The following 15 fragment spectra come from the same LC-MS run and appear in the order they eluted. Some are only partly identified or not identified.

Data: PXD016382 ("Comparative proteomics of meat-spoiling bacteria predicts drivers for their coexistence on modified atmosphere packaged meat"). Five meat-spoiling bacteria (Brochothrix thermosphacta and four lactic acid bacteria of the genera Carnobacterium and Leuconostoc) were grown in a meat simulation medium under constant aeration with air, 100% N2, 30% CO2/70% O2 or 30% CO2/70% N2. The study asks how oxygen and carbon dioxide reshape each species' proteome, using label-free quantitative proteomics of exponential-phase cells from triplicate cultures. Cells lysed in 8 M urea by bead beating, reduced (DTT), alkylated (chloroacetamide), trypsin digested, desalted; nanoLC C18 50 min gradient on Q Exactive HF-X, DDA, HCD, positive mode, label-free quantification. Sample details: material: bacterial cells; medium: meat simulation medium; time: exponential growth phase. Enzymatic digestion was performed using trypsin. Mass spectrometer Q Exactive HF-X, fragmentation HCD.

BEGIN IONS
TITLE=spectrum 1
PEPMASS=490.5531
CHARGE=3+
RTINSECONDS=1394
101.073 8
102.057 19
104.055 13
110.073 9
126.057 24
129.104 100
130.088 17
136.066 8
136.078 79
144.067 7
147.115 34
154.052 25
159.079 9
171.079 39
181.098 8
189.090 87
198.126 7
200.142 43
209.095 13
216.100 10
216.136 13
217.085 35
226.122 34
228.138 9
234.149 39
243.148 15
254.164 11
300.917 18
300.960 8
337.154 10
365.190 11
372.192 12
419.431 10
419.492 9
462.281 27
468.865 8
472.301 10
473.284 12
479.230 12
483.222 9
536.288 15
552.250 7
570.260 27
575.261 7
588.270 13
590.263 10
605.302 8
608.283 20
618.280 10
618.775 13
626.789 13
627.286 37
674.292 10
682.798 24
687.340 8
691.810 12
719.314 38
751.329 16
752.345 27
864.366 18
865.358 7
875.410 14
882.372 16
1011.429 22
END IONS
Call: SENKEYQ[-17.0265]ENMSK, 75%
Precursor neutral mass: 1468.637 Da
Labelled peaks: 147.115 y(1); 234.149 y(2); 365.190 y(3); 479.230 y(4); 608.283 y(5); 719.314 y(6); 882.372 y(7); 1011.429 y(8); 570.260 y(9)²⁺; 627.286 y(10)²⁺; 691.810 y(11)²⁺; 217.085 b(2); 588.270 b(5); 751.329 b(6); 129.104 y(1)-H2O; 130.088 y(1)-NH3; 216.136 y(2)-H2O; 590.263 y(5)-H2O; 864.366 y(7)-H2O; 865.358 y(7)-NH3; 618.280 y(10)-H2O²⁺; 618.775 y(10)-NH3²⁺; 682.798 y(11)-H2O²⁺; 189.090 a(2); 243.148 int(NK); 372.192 int(ENK); 102.057 imm(E); 104.055 imm(M); 136.078 imm(Y)

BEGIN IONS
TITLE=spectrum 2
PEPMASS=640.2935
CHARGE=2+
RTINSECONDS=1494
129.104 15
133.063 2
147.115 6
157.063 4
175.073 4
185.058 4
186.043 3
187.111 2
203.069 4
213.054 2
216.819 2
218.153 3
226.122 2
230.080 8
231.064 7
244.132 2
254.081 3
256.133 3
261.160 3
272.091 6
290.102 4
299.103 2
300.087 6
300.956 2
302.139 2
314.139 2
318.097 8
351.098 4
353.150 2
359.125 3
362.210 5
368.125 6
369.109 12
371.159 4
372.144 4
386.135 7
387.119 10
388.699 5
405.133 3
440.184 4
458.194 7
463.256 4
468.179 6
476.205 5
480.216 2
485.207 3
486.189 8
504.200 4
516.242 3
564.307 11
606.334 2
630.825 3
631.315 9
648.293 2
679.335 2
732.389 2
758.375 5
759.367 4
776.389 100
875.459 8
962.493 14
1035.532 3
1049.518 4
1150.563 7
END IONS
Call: DN[+0.9840]SSVPDTTTNK, 98%
Formula: C50H82N14O25
Explained intensity: 65%
Precursor neutral mass: 1278.572 Da
Labelled peaks: 147.115 y(1); 261.160 y(2); 362.210 y(3); 463.256 y(4); 564.307 y(5); 679.335 y(6); 776.389 y(7); 388.699 y(7)²⁺; 875.459 y(8); 962.493 y(9); 1049.518 y(10); 231.064 b(2); 318.097 b(3); 405.133 b(4); 504.200 b(5); 129.104 y(1)-H2O; 244.132 y(2)-NH3; 758.375 y(7)-H2O; 759.367 y(7)-NH3; 213.054 b(2)-H2O; 300.087 b(3)-H2O; 387.119 b(4)-H2O; 486.189 b(5)-H2O; 203.069 a(2); 290.102 a(3); 476.205 a(5); 157.063 int(SS-H2O); 175.073 int(SS); 187.111 int(SV); 314.139 int(PDT)

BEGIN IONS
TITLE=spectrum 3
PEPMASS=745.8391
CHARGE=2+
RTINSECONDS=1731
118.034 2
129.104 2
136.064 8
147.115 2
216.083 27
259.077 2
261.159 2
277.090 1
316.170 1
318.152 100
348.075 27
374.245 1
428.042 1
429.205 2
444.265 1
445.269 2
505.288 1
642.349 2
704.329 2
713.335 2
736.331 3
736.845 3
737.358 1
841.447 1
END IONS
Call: EM[+15.9949]EDQAQHMLNK with an M+1 precursor, 90%
Formula: C59H96N18O23S2
Explained intensity: 10%
Taxon: Carnobacterium divergens
Precursor neutral mass: 1489.664 Da (M+1 peak)
Labelled peaks: 147.115 y(1); 261.159 y(2); 374.245 y(3); 505.288 y(4); 642.349 y(5); 841.447 y(7); 277.090 b(2); 129.104 y(1)-H2O; 259.077 b(2)-H2O; 713.335 precursor-CH4SO²⁺; 736.331 precursor-H2O²⁺

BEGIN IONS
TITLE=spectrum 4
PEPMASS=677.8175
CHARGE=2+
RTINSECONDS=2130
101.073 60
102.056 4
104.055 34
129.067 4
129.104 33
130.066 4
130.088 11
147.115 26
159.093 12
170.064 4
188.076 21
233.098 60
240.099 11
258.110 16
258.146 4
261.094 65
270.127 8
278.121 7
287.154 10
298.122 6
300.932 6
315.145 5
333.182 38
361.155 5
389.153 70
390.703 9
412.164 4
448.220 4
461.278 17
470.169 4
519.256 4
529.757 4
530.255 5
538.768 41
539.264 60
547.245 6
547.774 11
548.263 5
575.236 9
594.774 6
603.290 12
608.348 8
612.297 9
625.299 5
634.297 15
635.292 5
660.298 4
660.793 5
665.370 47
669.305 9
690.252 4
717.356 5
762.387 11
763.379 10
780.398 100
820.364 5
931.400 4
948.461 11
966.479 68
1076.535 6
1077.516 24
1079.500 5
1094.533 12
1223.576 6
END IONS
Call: MEQWN[+0.9840]GFKGEK, 99%
Formula: C60H87N15O19S
Explained intensity: 83%
Taxon: Carnobacterium divergens
Precursor neutral mass: 1353.620 Da
Labelled peaks: 147.115 y(1); 333.182 y(3); 461.278 y(4); 608.348 y(5); 665.370 y(6); 780.398 y(7); 390.703 y(7)²⁺; 966.479 y(8); 1094.533 y(9); 547.774 y(9)²⁺; 1223.576 y(10); 612.297 y(10)²⁺; 261.094 b(2); 389.153 b(3); 575.236 b(4); 129.104 y(1)-H2O; 130.088 y(1)-NH3; 258.146 y(2)-H2O; 762.387 y(7)-H2O; 948.461 y(8)-H2O; 1076.535 y(9)-H2O; 1077.516 y(9)-NH3; 538.768 y(9)-H2O²⁺; 539.264 y(9)-NH3²⁺; 603.290 y(10)-H2O²⁺; 233.098 a(2); 361.155 a(3); 669.305 precursor-NH3²⁺; 240.099 int(EQ-H2O); 258.110 int(EQ); 101.073 imm(Q); 102.056 imm(E); 104.055 imm(M); 159.093 imm(W)

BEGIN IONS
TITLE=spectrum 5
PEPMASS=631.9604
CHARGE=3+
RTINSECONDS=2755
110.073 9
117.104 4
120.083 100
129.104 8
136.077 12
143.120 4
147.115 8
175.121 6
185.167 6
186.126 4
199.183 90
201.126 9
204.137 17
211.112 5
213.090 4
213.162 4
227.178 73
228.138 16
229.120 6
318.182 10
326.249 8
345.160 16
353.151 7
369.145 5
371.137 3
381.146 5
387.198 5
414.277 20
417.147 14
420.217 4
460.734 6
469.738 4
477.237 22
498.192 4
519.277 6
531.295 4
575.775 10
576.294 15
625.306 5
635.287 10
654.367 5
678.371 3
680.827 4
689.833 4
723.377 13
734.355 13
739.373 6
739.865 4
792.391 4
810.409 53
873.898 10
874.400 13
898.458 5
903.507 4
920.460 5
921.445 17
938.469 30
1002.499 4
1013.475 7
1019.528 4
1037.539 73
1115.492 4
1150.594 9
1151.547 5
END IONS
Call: FD[-18.0106]GDVEVHDGYFNVNGK, 35% / FDGD[-18.0106]VEVHDGYFNVNGK, 35%
These differ only in where the modification sits.
Precursor neutral mass: 1892.859 Da
Labelled peaks (top candidate): 147.115 y(1); 204.137 y(2); 318.182 y(3); 531.295 y(5); 678.371 y(6); 898.458 y(8); 1013.475 y(9); 575.775 y(10)²⁺; 625.306 y(11)²⁺; 689.833 y(12)²⁺; 739.373 y(13)²⁺; 873.898 y(16)²⁺; 417.147 b(4); 129.104 y(1)-H2O; 186.126 y(2)-H2O; 680.827 y(12)-H2O²⁺; 369.145 int(D[-18.0106]GDV); 110.073 imm(H); 120.083 imm(F); 136.077 imm(Y); 874.400 y(16)²⁺ M+1

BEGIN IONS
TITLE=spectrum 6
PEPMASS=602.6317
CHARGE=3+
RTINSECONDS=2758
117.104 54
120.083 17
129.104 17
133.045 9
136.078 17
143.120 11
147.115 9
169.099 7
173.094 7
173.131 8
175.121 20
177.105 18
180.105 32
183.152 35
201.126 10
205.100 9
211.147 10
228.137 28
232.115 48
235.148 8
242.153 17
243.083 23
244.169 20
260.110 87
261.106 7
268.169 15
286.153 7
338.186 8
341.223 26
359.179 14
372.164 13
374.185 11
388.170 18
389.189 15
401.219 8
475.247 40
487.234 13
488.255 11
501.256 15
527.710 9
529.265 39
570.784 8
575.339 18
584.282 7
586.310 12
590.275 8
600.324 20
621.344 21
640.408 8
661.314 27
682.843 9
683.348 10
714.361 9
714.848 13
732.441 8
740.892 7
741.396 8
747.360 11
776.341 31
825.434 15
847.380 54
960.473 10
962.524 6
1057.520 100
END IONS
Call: VC[+57.0215]VQLM[+15.9949]PLADADHYR with an M+2 precursor, 99%
Formula: C77H122N22O24S2
Explained intensity: 60%
Precursor neutral mass: 1804.873 Da (M+2 peak)
Labelled peaks: 175.121 y(1); 338.186 y(2); 475.247 y(3); 590.275 y(4); 661.314 y(5); 776.341 y(6); 847.380 y(7); 960.473 y(8); 1057.520 y(9); 529.265 y(9)²⁺; 260.110 b(2); 359.179 b(3); 487.234 b(4); 600.324 b(5); 747.360 b(6); 714.848 y(12)-NH3²⁺; 232.115 a(2); 183.152 int(PL-CO); 211.147 int(PL); 228.137 int(VQ); 242.153 int(QL); 341.223 int(VQL); 388.170 int(C[+57.0215]VQ); 389.189 int(QLM[+15.9949]); 501.256 int(C[+57.0215]VQL); 133.045 imm(C(cam)); 136.078 imm(Y)

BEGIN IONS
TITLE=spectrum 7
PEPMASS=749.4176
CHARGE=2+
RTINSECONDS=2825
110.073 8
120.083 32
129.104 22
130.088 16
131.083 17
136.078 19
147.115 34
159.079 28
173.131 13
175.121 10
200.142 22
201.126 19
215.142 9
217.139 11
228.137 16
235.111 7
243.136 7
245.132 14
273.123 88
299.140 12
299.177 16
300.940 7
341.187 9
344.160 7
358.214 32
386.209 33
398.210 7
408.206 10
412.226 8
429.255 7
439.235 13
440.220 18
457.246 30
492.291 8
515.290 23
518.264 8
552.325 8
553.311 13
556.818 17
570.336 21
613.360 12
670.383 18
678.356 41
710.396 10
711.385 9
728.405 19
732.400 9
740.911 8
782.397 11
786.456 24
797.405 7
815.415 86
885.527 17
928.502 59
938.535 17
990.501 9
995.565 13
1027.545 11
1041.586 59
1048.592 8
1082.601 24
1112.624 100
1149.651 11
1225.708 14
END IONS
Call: SANIALIHYTD[-18.0106]GIK, 45% / SANIALIHYT[-18.0106]DGIK, 45%
These differ only in where the modification sits.
Precursor neutral mass: 1496.821 Da
Labelled peaks (top candidate): 147.115 y(1); 515.290 y(5); 678.356 y(6); 815.415 y(7); 928.502 y(8); 1041.586 y(9); 1112.624 y(10); 556.818 y(10)²⁺; 1225.708 y(11); 613.360 y(11)²⁺; 670.383 y(12)²⁺; 159.079 b(2); 273.123 b(3); 386.209 b(4); 457.246 b(5); 570.336 b(6); 129.104 y(1)-H2O; 130.088 y(1)-NH3; 797.405 y(7)-H2O; 439.235 b(5)-H2O; 440.220 b(5)-NH3; 552.325 b(6)-H2O; 553.311 b(6)-NH3; 131.083 a(2); 358.214 a(4); 429.255 a(5); 740.911 precursor-NH3²⁺; 200.142 int(NI-CO); 228.137 int(NI); 299.177 int(ANI); 110.073 imm(H); 136.078 imm(Y)

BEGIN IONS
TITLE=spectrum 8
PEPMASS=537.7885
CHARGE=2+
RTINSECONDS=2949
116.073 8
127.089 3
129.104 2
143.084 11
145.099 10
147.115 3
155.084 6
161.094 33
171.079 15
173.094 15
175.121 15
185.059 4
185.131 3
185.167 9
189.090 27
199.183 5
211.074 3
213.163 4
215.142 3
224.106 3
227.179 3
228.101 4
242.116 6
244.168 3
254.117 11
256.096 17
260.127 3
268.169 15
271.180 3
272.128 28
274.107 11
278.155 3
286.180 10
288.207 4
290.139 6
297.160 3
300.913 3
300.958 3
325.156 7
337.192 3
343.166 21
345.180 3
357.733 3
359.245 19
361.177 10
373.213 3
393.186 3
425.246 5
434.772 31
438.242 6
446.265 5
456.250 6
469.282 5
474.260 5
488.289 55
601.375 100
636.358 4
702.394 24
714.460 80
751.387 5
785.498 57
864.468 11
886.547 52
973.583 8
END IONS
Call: N[+0.9840]SAVPLVDMK, 55%
Precursor neutral mass: 1073.562 Da
Labelled peaks: 147.115 y(1); 278.155 y(2); 393.186 y(3); 702.394 y(6); 274.107 b(3); 129.104 y(1)-H2O; 185.059 b(2)-H2O; 256.096 b(3)-H2O

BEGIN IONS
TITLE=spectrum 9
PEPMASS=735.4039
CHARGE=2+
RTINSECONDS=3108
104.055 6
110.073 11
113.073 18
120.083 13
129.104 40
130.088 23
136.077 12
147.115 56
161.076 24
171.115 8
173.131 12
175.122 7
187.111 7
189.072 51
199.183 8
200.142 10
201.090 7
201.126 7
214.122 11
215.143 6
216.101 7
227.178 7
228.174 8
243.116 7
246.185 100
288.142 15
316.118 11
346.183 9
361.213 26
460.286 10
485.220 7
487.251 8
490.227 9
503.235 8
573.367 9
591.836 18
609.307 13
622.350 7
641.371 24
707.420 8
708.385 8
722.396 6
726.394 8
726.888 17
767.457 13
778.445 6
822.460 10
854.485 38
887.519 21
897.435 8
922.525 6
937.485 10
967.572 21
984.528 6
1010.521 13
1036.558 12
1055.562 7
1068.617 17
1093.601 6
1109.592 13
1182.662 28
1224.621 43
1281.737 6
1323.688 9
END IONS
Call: GMVNTISH[+57.0215]LVDVK, 75%
Precursor neutral mass: 1468.793 Da
Labelled peaks: 147.115 y(1); 246.185 y(2); 361.213 y(3); 460.286 y(4); 573.367 y(5); 767.457 y(6); 854.485 y(7); 967.572 y(8); 1068.617 y(9); 1182.662 y(10); 591.836 y(10)²⁺; 1281.737 y(11); 641.371 y(11)²⁺; 189.072 b(2); 288.142 b(3); 503.235 b(5); 897.435 b(8); 1010.521 b(9); 1109.592 b(10); 1224.621 b(11); 1323.688 b(12); 129.104 y(1)-H2O; 130.088 y(1)-NH3; 228.174 y(2)-H2O; 485.220 b(5)-H2O; 161.076 a(2); 726.394 precursor-H2O²⁺; 726.888 precursor-NH3²⁺; 173.131 int(IS-CO); 201.126 int(IS); 214.122 int(VN); 215.143 int(TI); 216.101 int(NT); 104.055 imm(M); 110.073 imm(H)

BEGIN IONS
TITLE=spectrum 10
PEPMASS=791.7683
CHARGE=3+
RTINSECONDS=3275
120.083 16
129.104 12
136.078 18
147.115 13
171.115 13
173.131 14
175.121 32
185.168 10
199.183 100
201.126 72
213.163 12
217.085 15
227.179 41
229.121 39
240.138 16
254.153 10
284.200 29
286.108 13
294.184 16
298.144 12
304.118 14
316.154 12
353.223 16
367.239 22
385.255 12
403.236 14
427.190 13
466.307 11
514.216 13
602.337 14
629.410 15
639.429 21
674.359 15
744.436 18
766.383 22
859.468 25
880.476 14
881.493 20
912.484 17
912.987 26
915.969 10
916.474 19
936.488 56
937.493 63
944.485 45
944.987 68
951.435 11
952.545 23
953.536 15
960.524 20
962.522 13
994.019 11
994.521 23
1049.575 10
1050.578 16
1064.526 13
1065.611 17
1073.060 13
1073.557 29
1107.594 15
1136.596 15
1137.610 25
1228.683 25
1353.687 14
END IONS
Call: IIGTVGGGGM[+15.9949]ANVYLAHDLILDR with an M+2 precursor, 99%
Formula: C104H171N29O32S
Explained intensity: 47%
Precursor neutral mass: 2372.283 Da (M+2 peak)
Labelled peaks: 175.121 y(1); 403.236 y(3); 629.410 y(5); 744.436 y(6); 881.493 y(7); 952.545 y(8); 1065.611 y(9); 1228.683 y(10); 915.969 y(17)²⁺; 944.485 y(18)²⁺; 994.019 y(19)²⁺; 1073.060 y(21)²⁺; 227.179 b(2); 284.200 b(3); 385.255 b(4); 912.484 y(18)-CH4SO²⁺; 367.239 b(4)-H2O; 466.307 b(5)-H2O; 199.183 a(2); 136.078 imm(Y); 912.987 y(18)-CH4SO²⁺ M+1; 916.474 y(17)²⁺ M+1; 944.987 y(18)²⁺ M+1; 994.521 y(19)²⁺ M+1; 1073.557 y(21)²⁺ M+1

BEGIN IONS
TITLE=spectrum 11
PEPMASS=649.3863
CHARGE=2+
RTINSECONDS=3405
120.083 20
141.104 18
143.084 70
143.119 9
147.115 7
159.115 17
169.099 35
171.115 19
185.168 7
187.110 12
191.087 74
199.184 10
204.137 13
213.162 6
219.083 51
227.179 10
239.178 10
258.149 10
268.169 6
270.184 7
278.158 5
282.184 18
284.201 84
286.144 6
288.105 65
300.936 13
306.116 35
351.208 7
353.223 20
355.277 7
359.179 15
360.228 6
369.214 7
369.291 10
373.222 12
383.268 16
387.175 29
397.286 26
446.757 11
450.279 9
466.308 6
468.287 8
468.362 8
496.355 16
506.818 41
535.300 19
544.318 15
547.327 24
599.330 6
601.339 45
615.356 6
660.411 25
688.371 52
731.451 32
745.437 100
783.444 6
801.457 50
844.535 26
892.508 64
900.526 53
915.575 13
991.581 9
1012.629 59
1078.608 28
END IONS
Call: N[+0.9840]GIPALAITVATR, 95%
Formula: C57H100N16O18
Explained intensity: 15%
Precursor neutral mass: 1296.758 Da
Labelled peaks: 547.327 y(5); 660.411 y(6); 731.451 y(7); 844.535 y(8); 915.575 y(9); 1012.629 y(10); 506.818 y(10)²⁺; 286.144 b(3); 258.149 a(3)

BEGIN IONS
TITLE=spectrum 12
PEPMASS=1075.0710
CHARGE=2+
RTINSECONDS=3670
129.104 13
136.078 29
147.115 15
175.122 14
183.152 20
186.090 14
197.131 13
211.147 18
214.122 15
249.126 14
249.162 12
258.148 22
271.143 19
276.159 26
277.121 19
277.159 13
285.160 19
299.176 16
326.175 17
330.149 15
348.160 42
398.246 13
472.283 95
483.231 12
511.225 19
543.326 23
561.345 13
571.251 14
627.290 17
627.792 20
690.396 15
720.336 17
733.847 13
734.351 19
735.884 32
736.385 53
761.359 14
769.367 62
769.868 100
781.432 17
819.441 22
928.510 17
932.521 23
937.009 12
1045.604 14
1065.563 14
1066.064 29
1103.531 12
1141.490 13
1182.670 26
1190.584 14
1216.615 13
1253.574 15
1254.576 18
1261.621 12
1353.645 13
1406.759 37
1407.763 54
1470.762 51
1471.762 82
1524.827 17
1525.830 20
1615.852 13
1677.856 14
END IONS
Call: EFAYINDLHILEFAPVEK with an M+1 precursor, 99%
Formula: C102H150N22O29
Explained intensity: 38%
Taxon: Carnobacterium divergens
Precursor neutral mass: 2148.127 Da (M+1 peak)
Labelled peaks: 147.115 y(1); 276.159 y(2); 472.283 y(4); 543.326 y(5); 690.396 y(6); 819.441 y(7); 932.521 y(8); 1045.604 y(9); 1182.670 y(10); 1524.827 y(13); 277.121 b(2); 348.160 b(3); 511.225 b(4); 1103.531 b(9); 1216.615 b(10); 129.104 y(1)-H2O; 258.148 y(2)-H2O; 330.149 b(3)-H2O; 249.126 a(2); 483.231 a(4); 1065.563 precursor-H2O²⁺; 1066.064 precursor-NH3²⁺; 326.175 int(PVE); 136.078 imm(Y); 1525.830 y(13) M+1

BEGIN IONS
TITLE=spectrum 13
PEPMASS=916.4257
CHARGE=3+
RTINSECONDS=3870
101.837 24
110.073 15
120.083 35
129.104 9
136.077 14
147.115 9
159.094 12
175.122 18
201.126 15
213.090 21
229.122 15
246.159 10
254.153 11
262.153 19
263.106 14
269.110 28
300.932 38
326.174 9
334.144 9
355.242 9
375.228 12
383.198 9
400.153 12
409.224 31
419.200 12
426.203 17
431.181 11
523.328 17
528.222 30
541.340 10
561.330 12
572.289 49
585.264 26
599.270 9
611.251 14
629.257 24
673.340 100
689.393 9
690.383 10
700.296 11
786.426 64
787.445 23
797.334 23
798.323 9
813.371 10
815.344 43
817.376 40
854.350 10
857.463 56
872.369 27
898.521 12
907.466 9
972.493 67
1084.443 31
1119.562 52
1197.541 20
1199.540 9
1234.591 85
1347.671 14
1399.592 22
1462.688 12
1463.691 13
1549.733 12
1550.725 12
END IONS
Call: MHMQTWGPDLSDIDFDAITYFSR with an M+1 precursor, 99%
Formula: C123H176N30O38S2
Explained intensity: 74%
Taxon: Carnobacterium divergens
Precursor neutral mass: 2746.255 Da (M+1 peak)
Labelled peaks: 175.122 y(1); 262.153 y(2); 409.224 y(3); 572.289 y(4); 673.340 y(5); 786.426 y(6); 857.463 y(7); 972.493 y(8); 1119.562 y(9); 1234.591 y(10); 1347.671 y(11); 1462.688 y(12); 1549.733 y(13); 269.110 b(2); 400.153 b(3); 629.257 b(5); 815.344 b(6); 872.369 b(7); 1084.443 b(9); 1197.541 b(10); 599.270 b(10)²⁺; 1399.592 b(12); 700.296 b(12)²⁺; 611.251 b(5)-H2O; 797.334 b(6)-H2O; 798.323 b(6)-NH3; 854.350 b(7)-H2O; 201.126 int(LS); 213.090 int(PD); 229.122 int(DL); 263.106 int(DF); 326.174 int(PDL); 334.144 int(FDA); 383.198 int(GPDL); 431.181 int(DLSD); 110.073 imm(H); 120.083 imm(F); 136.077 imm(Y); 159.094 imm(W); 1463.691 y(12) M+1; 1550.725 y(13) M+1

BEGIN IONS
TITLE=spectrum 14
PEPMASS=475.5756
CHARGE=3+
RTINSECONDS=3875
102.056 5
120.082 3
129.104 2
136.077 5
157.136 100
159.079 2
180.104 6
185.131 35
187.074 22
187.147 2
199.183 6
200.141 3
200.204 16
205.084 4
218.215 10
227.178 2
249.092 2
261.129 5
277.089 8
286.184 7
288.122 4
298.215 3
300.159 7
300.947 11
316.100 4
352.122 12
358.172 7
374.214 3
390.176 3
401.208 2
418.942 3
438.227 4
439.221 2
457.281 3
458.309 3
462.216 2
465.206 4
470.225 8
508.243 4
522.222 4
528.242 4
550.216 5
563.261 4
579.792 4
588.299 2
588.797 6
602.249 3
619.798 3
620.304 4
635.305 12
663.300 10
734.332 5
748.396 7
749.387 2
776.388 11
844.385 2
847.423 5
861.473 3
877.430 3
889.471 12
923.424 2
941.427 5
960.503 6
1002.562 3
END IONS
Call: ALLADPELLLM[+15.9949]EG + an aluminium ion in place of three protons (+23.958 Da) (site open), 90%
Precursor neutral mass: 1423.705 Da
Labelled peaks: 205.084 y(2); 352.122 y(3); 465.206 y(4); 844.385 y(7); 941.427 y(8); 185.131 b(2); 298.215 b(3); 734.332 b(7); 847.423 b(8); 960.503 b(9); 187.074 y(2)-H2O; 288.122 y(3)-CH4SO; 401.208 y(4)-CH4SO; 877.430 y(8)-CH4SO; 923.424 y(8)-H2O; 157.136 a(2); 199.183 int(LL-CO); 227.178 int(LL); 249.092 int(M[+15.9949]E-CO); 261.129 int(LM[+15.9949]); 277.089 int(M[+15.9949]E); 300.159 int(LAD); 374.214 int(LLM[+15.9949]); 390.176 int(LM[+15.9949]E); 102.056 imm(E)

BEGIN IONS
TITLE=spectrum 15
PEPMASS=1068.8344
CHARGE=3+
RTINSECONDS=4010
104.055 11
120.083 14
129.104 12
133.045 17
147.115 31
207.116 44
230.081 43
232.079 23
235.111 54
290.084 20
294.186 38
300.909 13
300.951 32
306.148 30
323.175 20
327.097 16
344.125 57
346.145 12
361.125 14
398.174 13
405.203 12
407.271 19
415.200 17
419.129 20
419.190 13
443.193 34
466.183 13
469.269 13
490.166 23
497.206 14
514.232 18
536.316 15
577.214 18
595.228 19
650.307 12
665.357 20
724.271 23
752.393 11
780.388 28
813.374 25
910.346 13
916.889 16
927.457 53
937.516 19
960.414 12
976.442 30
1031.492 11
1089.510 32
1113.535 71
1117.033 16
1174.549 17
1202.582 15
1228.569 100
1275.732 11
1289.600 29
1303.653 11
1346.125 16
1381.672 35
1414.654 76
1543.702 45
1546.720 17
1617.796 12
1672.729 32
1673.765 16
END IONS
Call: DNNVAITEN[+0.9840]MQYGHVVNEFFETFVEEK, 45% / DNNVAITENMQYGHVVN[+0.9840]EFFETFVEEK, 40%
These differ only in where the modification sits.
Taxon: Carnobacterium divergens
Precursor neutral mass: 3203.481 Da
Labelled peaks (top candidate): 147.115 y(1); 405.203 y(3); 752.393 y(6); 1117.033 y(18)²⁺; 1174.549 y(19)²⁺; 1289.600 y(21)²⁺; 1346.125 y(22)²⁺; 230.081 b(2); 344.125 b(3); 443.193 b(4); 514.232 b(5); 129.104 y(1)-H2O; 327.097 b(3)-NH3; 497.206 b(5)-NH3; 415.200 a(4); 104.055 imm(M); 120.083 imm(F)